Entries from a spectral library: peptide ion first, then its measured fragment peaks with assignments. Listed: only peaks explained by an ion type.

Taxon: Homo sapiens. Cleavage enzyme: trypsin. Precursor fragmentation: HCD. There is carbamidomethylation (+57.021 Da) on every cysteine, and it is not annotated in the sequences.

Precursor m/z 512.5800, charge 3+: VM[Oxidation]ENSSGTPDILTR
131.082[3] [internal-GT-CO]
159.076[3] [internal-GT]
175.118[12] [y1]
183.113[3] [b2-CH4SO]
185.092[10] [internal-PD-CO]
197.128[7] [internal-LT-H2O]
213.087[22] [internal-PD]
215.138[2] [internal-LT]
226.081[2] [internal-EN-H2O]
244.093[2] [internal-EN]
247.110[10] [b2]
259.073[1] [internal-M[Oxidation]E-H2O]
259.140[3] [y2-NH3]
276.166[13] [y2]
277.085[8] [internal-M[Oxidation]E]
326.170[8] [internal-PDI]
348.706[2] [y6-H2O 2+]
357.710[77] [y6 2+]
372.223[2] [y3-NH3]
376.153[3] [b3]
389.249[31] [y3]
391.126[4] [internal-M[Oxidation]EN]
399.231[2] [y7-H2O 2+]
427.738[7] [y8-H2O 2+]
490.199[4] [b4]
502.335[52] [y4]
506.579[4] [prec-H2O 3+]
617.361[49] [y5]
704.261[3] [b7-NH3]
714.413[100] [y6]
721.281[7] [b7]
854.478[7] [y8-H2O]
941.498[3] [y9-H2O]
1028.539[3] [y10-H2O]
Chance of being right: 0.99

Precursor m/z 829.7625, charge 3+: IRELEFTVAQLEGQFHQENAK
110.072[12] [H immonium]
120.082[26] [F immonium]
129.103[19] [y1-H2O]
130.087[14] [y1-NH3]
147.113[24] [y1]
186.089[7] [internal-GQ]
200.104[31] [internal-AQ]
215.140[8] [internal-EL-CO]
218.151[19] [y2]
243.135[13] [internal-EL]
253.167[11] [b2-NH3]
270.194[7] [b2]
299.172[7] [internal-VAQ]
313.188[6] [internal-AQL]
315.167[6] [y3-NH3]
332.194[22] [y3]
363.682[22] [y6 2+]
436.238[27] [b7-H2O 2+]
437.214[12] [y7 2+]
443.227[9] [y4-H2O]
445.245[26] [b7 2+]
461.237[25] [y4]
485.774[54] [b8-H2O 2+]
492.738[8] [y8-NH3 2+]
494.777[26] [b8 2+]
512.320[11] [b4]
521.295[8] [b9-H2O 2+]
529.756[35] [y9 2+]
530.298[21] [b9 2+]
571.283[10] [y5-H2O]
572.269[17] [y5-NH3]
585.772[9] [y10-NH3 2+]
589.297[45] [y5]
594.279[9] [y10 2+]
594.324[14] [b10 2+]
641.363[36] [b5]
650.822[11] [y11 2+]
705.847[9] [y12-H2O 2+]
706.336[16] [y12-NH3 2+]
709.322[8] [y6-NH3]
714.848[6] [y12 2+]
726.356[63] [y6]
750.372[11] [y13 2+]
750.867[13] [y13 2+ isotope]
788.431[37] [b6]
823.764[13] [prec-H2O 3+]
824.088[42] [prec-NH3 3+]
856.390[10] [y7-NH3]
871.470[53] [b7-H2O]
873.424[43] [y7]
889.482[93] [b7]
960.552[21] [a8]
988.551[90] [b8]
1001.494[11] [y8]
1014.024[13] [b17 2+]
1031.594[16] [a9]
1041.468[20] [y9-NH3]
1058.505[99] [y9]
1059.582[88] [b9]
1078.550[14] [b18 2+]
1135.577[14] [b19 2+]
1162.582[7] [b20-NH3 2+]
1169.540[21] [y10-H2O]
1170.527[22] [y10-NH3]
1171.079[11] [b20 2+]
1171.580[26] [b20 2+ isotope]
1187.606[100] [y20 2+]
1283.597[8] [y11-NH3]
1300.640[51] [y11]
1411.673[15] [y12-NH3]
1428.687[9] [y12]
1499.734[11] [y13]
1614.843[9] [b14]
1761.929[8] [b15]
Chance of being right: 0.99

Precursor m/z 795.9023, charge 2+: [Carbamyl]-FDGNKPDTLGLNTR
120.081[22] [F immonium]
143.119[3] [internal-LG-CO]
158.093[3] [y1-NH3]
163.087[5] [a1]
171.114[3] [internal-LG]
175.120[12] [y1]
191.083[7] [b1]
215.141[3] [internal-TL]
278.115[3] [a2]
285.157[4] [internal-GLN]
287.101[2] [internal-DGN]
306.110[9] [b2]
363.132[2] [b3]
390.210[3] [y3]
493.767[3] [y9 2+]
557.819[4] [y10 2+]
560.318[12] [y5]
634.839[3] [y12-NH3 2+]
643.349[4] [y12 2+]
673.401[5] [y6]
692.348[3] [y13-NH3 2+]
700.866[4] [y13 2+]
756.446[2] [y7-H2O]
774.451[21] [y7]
889.482[7] [y8]
968.516[5] [y9-H2O]
969.505[3] [y9-NH3]
986.531[100] [y9]
1114.624[6] [y10]
Chance of being right: 0.99

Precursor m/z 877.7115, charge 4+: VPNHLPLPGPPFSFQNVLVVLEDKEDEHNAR
110.072[8] [H immonium]
120.082[9] [F immonium]
127.087[6] [internal-PG-CO]
155.082[13] [internal-PG]
175.120[7] [y1]
211.145[5] [internal-LP]
213.161[9] [internal-VL]
214.119[6] [internal-NV]
243.135[7] [internal-LE]
246.157[6] [y2]
251.152[6] [internal-HL]
327.204[5] [internal-NVL]
342.177[8] [internal-QNV]
360.203[6] [y3]
386.231[10] [b7 2+]
448.231[12] [b4]
462.248[31] [internal-PNHL]
463.269[21] [b9 2+]
496.257[12] [internal-PGPPF]
497.261[15] [y4]
499.740[9] [y8 2+]
511.794[16] [b10 2+]
533.323[18] [a5]
557.252[6] [y9 2+]
561.317[70] [b5]
626.301[24] [y5]
658.372[8] [b6]
672.389[20] [internal-PNHLPL]
678.314[11] [y11 2+]
727.849[13] [y12 2+]
741.328[15] [y6]
771.454[89] [b7]
777.383[13] [y13 2+]
829.415[11] [y21 3+]
833.926[27] [y14 2+]
861.769[100] [y22 3+]
870.373[16] [y7]
883.461[8] [y15 2+]
897.535[7] [a9]
913.134[30] [y24 3+]
925.530[87] [b9]
940.490[20] [y16 2+]
996.002[7] [y17-NH3 2+]
998.466[18] [y8]
1004.512[13] [y17 2+]
1005.009[18] [y17 2+ isotope]
1078.049[17] [y18 2+]
1113.500[18] [y9]
1121.566[29] [y19 2+]
1195.102[16] [y20 2+]
1234.620[6] [y21-H2O 2+]
1242.537[19] [y10]
1243.630[76] [y21 2+]
1292.152[11] [y22 2+]
1320.667[10] [y23 2+]
1355.623[24] [y11]
1369.186[6] [y24 2+]
1454.693[24] [y12]
1553.756[11] [y13]
1554.763[12] [y13 isotope]
1666.860[10] [y14]
Chance of being right: 0.99